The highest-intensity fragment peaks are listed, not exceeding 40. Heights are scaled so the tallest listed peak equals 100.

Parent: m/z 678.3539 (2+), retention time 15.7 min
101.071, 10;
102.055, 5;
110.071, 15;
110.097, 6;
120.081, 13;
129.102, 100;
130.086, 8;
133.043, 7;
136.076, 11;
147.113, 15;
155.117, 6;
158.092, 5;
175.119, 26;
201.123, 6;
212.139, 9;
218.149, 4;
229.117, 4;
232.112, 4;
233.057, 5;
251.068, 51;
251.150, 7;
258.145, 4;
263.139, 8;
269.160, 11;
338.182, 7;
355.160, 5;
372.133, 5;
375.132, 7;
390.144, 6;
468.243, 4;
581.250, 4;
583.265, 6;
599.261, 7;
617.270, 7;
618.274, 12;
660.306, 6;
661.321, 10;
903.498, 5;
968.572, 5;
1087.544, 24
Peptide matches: {"[Delta:H(2)C(2)]-GGKPGEAIC[Carbamidomethyl]ELAK": 0.35}
Precursor neutral mass: 1354.693 Da
Fragment annotation:
y1	147.113
y2	218.149
y10	1087.544
b3	269.160
y1-H2O	129.102
y1-NH3	130.086
y2-NH3	201.123
b3-H2O	251.150
Imm-E	102.055
Imm-C(cam)	133.043

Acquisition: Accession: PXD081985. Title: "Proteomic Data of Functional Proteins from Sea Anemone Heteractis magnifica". Conditions of this sample: organism: Heteractis magnifica; material: tentacle tissue. enzyme=trypsin. Which instrument and fragmentation? Q Exactive and HCD.